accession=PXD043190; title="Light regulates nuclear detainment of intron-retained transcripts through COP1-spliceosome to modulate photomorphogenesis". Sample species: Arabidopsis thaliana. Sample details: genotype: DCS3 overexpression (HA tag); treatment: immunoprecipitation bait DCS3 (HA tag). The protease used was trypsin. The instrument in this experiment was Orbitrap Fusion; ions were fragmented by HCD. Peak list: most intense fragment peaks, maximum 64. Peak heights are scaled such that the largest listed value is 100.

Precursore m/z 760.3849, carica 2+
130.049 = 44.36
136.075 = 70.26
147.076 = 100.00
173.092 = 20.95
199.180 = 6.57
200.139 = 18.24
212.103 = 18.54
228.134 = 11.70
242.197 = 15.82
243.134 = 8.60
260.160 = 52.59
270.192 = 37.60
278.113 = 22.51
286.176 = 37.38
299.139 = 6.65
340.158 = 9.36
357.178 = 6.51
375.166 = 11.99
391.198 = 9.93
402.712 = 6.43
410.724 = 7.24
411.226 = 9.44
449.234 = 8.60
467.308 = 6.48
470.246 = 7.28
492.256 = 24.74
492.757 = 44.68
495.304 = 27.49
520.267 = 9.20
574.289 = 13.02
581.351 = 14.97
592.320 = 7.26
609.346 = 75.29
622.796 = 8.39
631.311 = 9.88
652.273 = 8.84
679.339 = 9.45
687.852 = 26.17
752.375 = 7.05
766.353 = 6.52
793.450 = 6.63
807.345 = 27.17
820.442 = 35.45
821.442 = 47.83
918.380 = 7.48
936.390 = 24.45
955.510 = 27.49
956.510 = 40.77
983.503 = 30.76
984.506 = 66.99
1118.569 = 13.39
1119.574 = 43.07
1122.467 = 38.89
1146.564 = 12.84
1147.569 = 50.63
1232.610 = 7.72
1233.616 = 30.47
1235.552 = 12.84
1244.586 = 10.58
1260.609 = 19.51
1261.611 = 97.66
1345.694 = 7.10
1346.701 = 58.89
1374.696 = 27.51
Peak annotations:
y(1)-NH3: 130.049
imm(Y): 136.075
y(1): 147.076
a(2): 242.197
y(2)-NH3: 243.134
y(2): 260.160
b(2): 270.192
internal PQN: 340.158
y(3)-NH3: 357.178
internal PNY: 375.166
internal YNL: 391.198
b(7) 2+: 410.724
a(4): 467.308
b(8) 2+: 492.256
b(4): 495.304
a(5): 581.351
b(5)-NH3: 592.320
b(5): 609.346
internal PNYYN: 652.273
b(7): 820.442
a(8): 955.510
b(8): 983.503
a(9): 1118.569
b(9): 1146.564
a(10): 1232.610
b(10): 1260.609
First choice: RLPQNPNYYNLQ, probability 0.99
PTMs: none | Monoisotopic mass: 1518.7579 Da | Mass error: -1.8 ppm | Bonds covered: 8 of 11 | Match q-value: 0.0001 | Cleavage: one end was not made by the enzyme